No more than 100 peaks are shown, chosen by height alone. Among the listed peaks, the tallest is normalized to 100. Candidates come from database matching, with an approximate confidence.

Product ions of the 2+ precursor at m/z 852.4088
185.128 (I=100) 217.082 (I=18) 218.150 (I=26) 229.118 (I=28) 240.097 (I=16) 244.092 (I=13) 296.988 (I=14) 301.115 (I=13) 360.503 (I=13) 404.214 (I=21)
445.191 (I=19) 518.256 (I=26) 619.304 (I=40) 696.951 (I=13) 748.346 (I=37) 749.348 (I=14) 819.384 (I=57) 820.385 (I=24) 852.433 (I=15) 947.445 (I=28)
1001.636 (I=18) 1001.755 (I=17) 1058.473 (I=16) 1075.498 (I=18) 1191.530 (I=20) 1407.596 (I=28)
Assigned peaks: b2 = 185.128 | int(DT) = 217.082 | y2 = 218.150 | int(LD) = 229.118 | int(DQ) = 244.092 | int(NGE) = 301.115 | y4 = 404.214 | int(LDTD) = 445.191 | y5 = 518.256 | y6 = 619.304 | y7 = 748.346 | y7+i = 749.348 | y8 = 819.384 | y8+i = 820.385 | y9 = 947.445 | y10-NH3 = 1058.473 | y10 = 1075.498
Peptide: ALLDTDQQAETNGEAK [99%]
Modified residues: none; Backbone bonds with an ion: 9 of 15; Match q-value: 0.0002; Order not fixed by the main ion series: A1-L2, L3-D6, G13-E14, A15-K16

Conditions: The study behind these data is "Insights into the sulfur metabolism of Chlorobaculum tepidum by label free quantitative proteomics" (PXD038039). Sample from Chlorobaculum tepidum TLS. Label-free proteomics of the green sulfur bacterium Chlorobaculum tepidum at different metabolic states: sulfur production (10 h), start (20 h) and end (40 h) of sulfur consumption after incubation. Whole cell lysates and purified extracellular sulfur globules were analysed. The sample: material: whole cell lysate; time: 20 hours post incubation. Cleavage enzyme: trypsin. Fragment ions were generated by HCD.